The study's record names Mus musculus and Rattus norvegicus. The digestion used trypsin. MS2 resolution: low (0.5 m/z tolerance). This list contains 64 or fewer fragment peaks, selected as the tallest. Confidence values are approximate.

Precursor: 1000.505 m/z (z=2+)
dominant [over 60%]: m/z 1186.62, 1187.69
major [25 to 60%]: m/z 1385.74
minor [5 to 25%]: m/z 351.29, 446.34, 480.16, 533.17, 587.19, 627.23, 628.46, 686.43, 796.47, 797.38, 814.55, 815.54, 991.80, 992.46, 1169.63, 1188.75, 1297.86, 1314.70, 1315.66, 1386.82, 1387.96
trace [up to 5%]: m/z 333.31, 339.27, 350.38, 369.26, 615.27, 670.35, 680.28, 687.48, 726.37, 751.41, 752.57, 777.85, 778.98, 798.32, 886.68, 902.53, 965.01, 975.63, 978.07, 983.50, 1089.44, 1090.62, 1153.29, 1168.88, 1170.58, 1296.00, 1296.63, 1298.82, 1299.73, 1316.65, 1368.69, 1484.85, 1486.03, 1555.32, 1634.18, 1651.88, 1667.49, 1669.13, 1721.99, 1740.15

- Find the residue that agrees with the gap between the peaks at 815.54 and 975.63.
  Gap: 160.09 | Match: cysteine (C) with carbamidomethylation | Residue mass: 160.03

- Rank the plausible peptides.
  * [-17.0265]-QKEFVAQPNC[+57.0215]QQLLASR (prob. 0.99)

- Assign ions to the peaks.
  333.31 -> y3 | 351.29 -> b3-H2O | 369.26 -> b3 | 446.34 -> y4 | 615.27 -> b5 | 686.43 -> b6 | 687.48 -> y6 | 796.47 -> b7-H2O | 797.38 -> b7-NH3 | 798.32 -> b7-NH3 iso1 | 814.55 -> b7 | 815.54 -> y7 | 975.63 -> y8 | 991.80 -> precursor-H2O++ | 992.46 -> precursor-NH3++ | 1169.63 -> y10-NH3 | 1170.58 -> y10-NH3 iso1 | 1186.62 -> y10 | 1187.69 -> y10 iso1 | 1314.70 -> y11 | 1315.66 -> y11 iso1 | 1368.69 -> y12-NH3 | 1385.74 -> y12 | 1386.82 -> y12 iso1 | 1484.85 -> y13 | 1486.03 -> y13 iso1 | 1721.99 -> b15-NH3